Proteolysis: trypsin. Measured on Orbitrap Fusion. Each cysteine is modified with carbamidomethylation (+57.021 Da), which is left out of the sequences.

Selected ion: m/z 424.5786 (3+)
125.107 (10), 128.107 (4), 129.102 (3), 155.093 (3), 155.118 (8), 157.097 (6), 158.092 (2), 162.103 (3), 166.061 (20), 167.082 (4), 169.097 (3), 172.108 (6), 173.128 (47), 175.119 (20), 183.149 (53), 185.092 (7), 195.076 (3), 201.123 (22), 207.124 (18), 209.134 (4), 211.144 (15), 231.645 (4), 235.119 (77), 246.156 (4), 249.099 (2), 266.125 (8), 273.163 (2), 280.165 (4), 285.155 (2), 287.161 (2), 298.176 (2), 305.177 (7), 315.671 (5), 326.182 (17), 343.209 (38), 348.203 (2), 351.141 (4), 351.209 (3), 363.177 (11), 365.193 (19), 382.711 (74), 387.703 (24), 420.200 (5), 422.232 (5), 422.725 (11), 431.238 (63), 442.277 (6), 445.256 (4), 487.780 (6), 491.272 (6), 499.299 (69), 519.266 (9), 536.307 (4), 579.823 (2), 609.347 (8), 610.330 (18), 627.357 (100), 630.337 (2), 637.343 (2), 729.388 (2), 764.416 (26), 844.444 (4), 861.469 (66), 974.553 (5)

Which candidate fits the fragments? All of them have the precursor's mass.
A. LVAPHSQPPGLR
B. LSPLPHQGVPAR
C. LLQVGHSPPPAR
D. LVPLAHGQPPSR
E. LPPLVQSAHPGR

B.

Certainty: very high
Fragment annotation:
| m/z | ion |
|---|---|
| 175.119 | y1 |
| 246.156 | y2 |
| 343.209 | y3 |
| 172.108 | y3 2+ |
| 442.277 | y4 |
| 499.299 | y5 |
| 627.357 | y6 |
| 764.416 | y7 |
| 382.711 | y7 2+ |
| 861.469 | y8 |
| 431.238 | y8 2+ |
| 974.553 | y9 |
| 487.780 | y9 2+ |
| 536.307 | y10 2+ |
| 579.823 | y11 2+ |
| 201.123 | b2 |
| 298.176 | b3 |
| 158.092 | y1-NH3 |
| 326.182 | y3-NH3 |
| 610.330 | y6-NH3 |
| 844.444 | y8-NH3 |
| 422.725 | y8-NH3 2+ |
| 280.165 | b3-H2O |
| 173.128 | a2 |
| 129.102 | int GV-CO |
| 157.097 | int GV |
| 167.082 | int SP-H2O |
| 169.097 | int PA |
| 183.149 | int PL-CO |
| 185.092 | int SP |
| 207.124 | int PH-CO |
| 211.144 | int PL |
| 235.119 | int PH |
| 266.125 | int HQ |
| 285.155 | int QGV |
| 348.203 | int LPH |
| 363.177 | int PHQ |
| 420.200 | int PHQG |
| 445.256 | int PLPH |
| 519.266 | int PHQGV |
| 630.337 | int PLPHQG |